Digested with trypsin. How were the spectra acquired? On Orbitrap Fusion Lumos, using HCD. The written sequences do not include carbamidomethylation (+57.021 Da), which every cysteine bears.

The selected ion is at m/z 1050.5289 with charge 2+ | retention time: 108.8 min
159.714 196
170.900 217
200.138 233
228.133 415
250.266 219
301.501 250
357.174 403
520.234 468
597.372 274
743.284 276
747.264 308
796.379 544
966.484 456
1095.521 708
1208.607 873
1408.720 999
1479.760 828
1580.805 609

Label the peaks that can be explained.
796.38: y6+
966.48: y8+
1095.52: y9+
1208.61: y10+
1408.72: y12+
1479.76: y13+
228.13: b2+
357.17: b3+
520.23: b4+
1580.81: b14+
200.14: a2+

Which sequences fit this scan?
1. NLEYTASLLEAVYIDETR - near certain

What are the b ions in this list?
b2, b3, b4 and b14.

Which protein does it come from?
Dual specificity calcium/calmodulin-dependent 3',5'-cyclic nucleotide phosphodiesterase 1B (PDE1B, Q01064), residues 59 to 76.

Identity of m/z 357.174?
At m/z 357.174 the ion is b3+, which denotes the first 3 residues (NLE), charge 1+.

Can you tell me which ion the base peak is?
The peak at m/z 1408.720 is y12+: the last 12 residues (SLLEAVYIDETR), charge 1+.